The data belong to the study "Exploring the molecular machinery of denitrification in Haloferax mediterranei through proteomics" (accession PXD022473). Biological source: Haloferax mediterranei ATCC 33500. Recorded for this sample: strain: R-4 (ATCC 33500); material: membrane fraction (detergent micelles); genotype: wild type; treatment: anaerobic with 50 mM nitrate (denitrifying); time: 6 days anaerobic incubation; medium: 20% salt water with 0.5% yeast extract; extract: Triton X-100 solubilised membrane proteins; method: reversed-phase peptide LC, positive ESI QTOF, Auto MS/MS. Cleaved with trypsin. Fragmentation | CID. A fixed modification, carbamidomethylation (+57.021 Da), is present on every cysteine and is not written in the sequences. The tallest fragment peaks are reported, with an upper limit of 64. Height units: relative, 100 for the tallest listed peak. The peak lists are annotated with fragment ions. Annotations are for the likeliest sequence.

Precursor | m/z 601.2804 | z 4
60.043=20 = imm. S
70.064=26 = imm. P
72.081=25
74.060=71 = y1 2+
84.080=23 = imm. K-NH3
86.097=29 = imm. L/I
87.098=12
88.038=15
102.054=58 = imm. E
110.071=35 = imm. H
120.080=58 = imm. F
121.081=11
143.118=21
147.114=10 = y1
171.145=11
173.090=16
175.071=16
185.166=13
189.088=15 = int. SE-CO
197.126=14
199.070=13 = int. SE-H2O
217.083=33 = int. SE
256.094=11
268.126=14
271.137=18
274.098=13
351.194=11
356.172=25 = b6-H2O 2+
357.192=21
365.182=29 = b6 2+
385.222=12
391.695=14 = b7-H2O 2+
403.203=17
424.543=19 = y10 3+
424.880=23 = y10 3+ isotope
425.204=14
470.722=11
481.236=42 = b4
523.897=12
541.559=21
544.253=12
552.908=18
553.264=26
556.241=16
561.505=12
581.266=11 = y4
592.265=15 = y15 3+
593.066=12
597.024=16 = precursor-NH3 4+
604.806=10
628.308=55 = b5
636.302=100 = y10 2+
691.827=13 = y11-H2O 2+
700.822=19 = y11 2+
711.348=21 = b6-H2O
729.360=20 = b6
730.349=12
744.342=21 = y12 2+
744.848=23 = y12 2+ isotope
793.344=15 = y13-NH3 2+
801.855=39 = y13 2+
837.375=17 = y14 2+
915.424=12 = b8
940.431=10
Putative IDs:
1) HTIEFTADSEPGIYLM[+15.9949]HCHK (90%)
Mass error: +3.9 ppm
Intensity explained: 67%
Cleavages seen: 9 of 19
Species: Haloferax mediterranei
Stretches of unproven order: H1-E4, P11-M16, H17-H19